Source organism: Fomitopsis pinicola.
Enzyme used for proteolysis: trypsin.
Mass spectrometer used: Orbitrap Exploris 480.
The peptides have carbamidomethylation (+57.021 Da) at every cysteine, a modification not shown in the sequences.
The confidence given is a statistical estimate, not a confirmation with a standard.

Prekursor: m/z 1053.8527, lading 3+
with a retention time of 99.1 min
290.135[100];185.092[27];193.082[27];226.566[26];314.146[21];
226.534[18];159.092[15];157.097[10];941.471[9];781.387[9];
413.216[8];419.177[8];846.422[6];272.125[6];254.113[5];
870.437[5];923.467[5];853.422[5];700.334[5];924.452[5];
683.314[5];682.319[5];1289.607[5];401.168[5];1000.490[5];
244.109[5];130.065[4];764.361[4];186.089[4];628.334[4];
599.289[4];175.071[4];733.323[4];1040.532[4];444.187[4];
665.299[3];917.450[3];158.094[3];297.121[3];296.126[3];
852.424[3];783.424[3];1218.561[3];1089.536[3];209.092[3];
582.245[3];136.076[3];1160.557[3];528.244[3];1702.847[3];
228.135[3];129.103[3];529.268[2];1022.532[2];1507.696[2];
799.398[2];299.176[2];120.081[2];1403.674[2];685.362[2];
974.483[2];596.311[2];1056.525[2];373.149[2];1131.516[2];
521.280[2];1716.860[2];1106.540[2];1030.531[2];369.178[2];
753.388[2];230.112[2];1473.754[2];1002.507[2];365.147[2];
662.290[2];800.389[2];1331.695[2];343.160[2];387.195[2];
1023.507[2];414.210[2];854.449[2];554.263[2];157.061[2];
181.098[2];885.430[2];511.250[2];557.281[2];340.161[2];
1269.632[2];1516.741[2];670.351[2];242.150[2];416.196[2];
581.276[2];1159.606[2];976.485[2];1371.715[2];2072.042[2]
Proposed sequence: NAQVDATVAAVQTQALASMKEWLAGWEPSS
Match probability: 99%
Not ruled out: none close
Mods: none
Precursor mass error: +0.6 ppm
Explained intensity: 66%
Backbone bonds with an ion: 19 of 29
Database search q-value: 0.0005
Protein match: Peptidase S28 (FOMPIDRAFT_1024511, S8E205)
Measured neutral mass: 3158.536 Da
Residues the ladder does not order: N1-A2, Q12-T13, Q14-A15, L16-A17, S18-M19, K20-L23, G25-W26
Ion assignments: 157.097 internal-PS-CO; 158.094 a2; 159.092 imm. W; 175.071 y2-H2O; 185.092 internal-PS; 186.089 b2; 193.082 y2; 228.135 internal-QV; 230.112 internal-QT; 242.150 internal-VAA; 244.109 internal-GW; 272.125 y3-H2O; 290.135 y3; 297.121 b3-NH3; 314.146 b3; 343.160 internal-QVD; 401.168 y4-H2O; 413.216 b4; 419.177 y4; 444.187 internal-AGWE; 528.244 b5; 581.276 b6-H2O; 582.245 b6-NH3; 599.289 b6; 662.290 y6; 682.319 b7-H2O; 700.334 b7; 733.323 y7; 781.387 b8-H2O; 799.398 b8; 846.422 y15++; 852.424 b9-H2O; 853.422 b9-NH3; 870.437 b9; 923.467 b10-H2O; 924.452 b10-NH3; 941.471 b10; 1022.532 b11-H2O; 1023.507 b11-NH3; 1040.532 b11; 1269.632 b13; 1289.607 y11; 1507.696 y13